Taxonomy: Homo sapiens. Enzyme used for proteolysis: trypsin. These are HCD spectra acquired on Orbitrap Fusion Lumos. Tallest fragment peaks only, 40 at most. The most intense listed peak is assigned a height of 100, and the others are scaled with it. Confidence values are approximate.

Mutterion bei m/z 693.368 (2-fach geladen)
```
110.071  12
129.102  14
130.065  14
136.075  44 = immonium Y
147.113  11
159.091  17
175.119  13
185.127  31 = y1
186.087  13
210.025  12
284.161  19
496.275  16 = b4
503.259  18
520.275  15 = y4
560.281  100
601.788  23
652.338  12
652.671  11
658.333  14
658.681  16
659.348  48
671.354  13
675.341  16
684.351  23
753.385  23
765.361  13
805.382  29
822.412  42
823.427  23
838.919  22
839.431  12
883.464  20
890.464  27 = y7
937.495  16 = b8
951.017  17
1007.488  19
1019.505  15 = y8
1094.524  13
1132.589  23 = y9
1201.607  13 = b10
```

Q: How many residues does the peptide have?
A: A total of 11 residues.

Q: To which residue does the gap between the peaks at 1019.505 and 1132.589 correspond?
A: It works out to 113.084, which fits leucine or isoleucine (L/I) (residue mass 113.084).

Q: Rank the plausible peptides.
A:
- SR[+10.0083]LEQEIATYR[+10.0083] (99%)